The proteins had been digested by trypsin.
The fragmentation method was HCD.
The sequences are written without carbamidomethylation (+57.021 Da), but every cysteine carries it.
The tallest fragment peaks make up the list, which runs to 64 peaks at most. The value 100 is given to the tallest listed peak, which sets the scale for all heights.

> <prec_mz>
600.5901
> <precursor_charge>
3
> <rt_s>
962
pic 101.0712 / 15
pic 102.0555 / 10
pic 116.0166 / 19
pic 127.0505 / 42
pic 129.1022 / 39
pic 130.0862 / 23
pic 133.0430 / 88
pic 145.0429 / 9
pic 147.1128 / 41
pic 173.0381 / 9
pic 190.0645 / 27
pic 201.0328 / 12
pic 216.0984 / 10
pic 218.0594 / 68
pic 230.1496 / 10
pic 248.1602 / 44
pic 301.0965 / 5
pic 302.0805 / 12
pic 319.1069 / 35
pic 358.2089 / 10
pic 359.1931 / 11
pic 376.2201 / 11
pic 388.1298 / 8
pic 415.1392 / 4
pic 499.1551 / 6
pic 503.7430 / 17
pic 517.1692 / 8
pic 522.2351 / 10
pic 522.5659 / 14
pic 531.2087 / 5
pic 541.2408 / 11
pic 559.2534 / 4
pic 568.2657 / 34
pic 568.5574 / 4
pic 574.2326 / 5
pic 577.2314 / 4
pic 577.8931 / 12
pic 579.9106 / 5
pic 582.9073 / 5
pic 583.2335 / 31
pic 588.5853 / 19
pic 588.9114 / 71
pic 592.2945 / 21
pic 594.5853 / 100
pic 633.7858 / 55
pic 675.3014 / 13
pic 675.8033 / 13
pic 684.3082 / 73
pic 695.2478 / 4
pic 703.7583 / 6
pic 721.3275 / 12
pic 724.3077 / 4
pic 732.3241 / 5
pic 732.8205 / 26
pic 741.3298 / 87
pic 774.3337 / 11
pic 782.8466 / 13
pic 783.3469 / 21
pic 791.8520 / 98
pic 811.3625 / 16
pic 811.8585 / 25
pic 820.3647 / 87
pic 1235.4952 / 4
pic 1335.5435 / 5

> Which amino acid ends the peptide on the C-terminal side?
Lysine (K)

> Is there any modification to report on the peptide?
No.

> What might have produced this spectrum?
  CGTNTMEREESEQTK, probability 0.99

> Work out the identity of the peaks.
| m/z | ion |
|---|---|
| 147.11 | y1 |
| 248.16 | y2 |
| 376.22 | y3 |
| 592.29 | y5 |
| 503.74 | y8++ |
| 568.27 | y9++ |
| 633.79 | y10++ |
| 684.31 | y11++ |
| 741.33 | y12++ |
| 791.85 | y13++ |
| 820.36 | y14++ |
| 218.06 | b2 |
| 319.11 | b3 |
| 129.10 | y1-H2O |
| 130.09 | y1-NH3 |
| 230.15 | y2-H2O |
| 358.21 | y3-H2O |
| 359.19 | y3-NH3 |
| 675.30 | y11-H2O++ |
| 732.32 | y12-H2O++ |
| 732.82 | y12-NH3++ |
| 782.85 | y13-H2O++ |
| 783.35 | y13-NH3++ |
| 811.36 | y14-H2O++ |
| 811.86 | y14-NH3++ |
| 301.10 | b3-H2O |
| 415.14 | b4-H2O |
| 517.17 | b5-NH3 |
| 531.21 | b9-H2O++ |
| 133.04 | a1 |
| 190.06 | a2 |
| 594.59 | prec-H2O+++ |
| 216.10 | internal TN |
| 101.07 | imm Q |
| 102.06 | imm E |
| 675.80 | y11-H2O++ iso1 |

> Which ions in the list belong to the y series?
y1, y2, y3, y5, y8, y9, y10, y11, y12, y13 and y14.

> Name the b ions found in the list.
b2 and b3.